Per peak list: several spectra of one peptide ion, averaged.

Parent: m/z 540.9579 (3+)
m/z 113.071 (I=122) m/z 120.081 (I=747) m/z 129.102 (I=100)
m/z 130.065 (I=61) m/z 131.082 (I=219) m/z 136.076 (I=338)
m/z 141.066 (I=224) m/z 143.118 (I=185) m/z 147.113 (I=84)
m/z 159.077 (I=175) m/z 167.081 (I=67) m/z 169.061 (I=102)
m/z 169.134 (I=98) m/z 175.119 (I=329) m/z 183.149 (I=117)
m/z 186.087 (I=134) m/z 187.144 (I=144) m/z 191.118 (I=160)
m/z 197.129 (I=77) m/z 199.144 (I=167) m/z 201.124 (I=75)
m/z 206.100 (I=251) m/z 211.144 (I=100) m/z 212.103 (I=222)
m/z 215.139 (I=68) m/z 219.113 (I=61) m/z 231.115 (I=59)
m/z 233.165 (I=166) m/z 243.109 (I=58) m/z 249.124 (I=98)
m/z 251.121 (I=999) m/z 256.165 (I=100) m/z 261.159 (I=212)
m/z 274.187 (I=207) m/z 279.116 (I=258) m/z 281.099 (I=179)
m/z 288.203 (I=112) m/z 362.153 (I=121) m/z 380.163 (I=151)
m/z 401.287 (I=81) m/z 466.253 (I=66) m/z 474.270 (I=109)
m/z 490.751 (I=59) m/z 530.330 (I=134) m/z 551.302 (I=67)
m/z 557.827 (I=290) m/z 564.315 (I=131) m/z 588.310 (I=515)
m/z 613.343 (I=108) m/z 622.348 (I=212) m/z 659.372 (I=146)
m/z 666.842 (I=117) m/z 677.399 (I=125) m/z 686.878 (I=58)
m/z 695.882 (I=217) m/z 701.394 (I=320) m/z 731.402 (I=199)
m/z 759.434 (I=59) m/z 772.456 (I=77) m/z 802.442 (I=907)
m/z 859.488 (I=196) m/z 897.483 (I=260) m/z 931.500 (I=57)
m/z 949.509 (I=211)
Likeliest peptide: GTAFEGK[Propionamide]SLEEIIR
Certainty: 0.99
Calculated monoisotopic mass: 1619.8519 Da
Cleavages seen: 8 of 13
Assignments:
120.081,F immonium
175.119,y1
141.066,b2-H2O
212.103,b3-H2O
131.082,a2
859.488,y7
159.077,b2
659.372,y5
530.330,y4
288.203,y2
401.287,y3
772.456,y6

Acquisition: Organism: Escherichia coli. MS/MS fragmentation: HCD.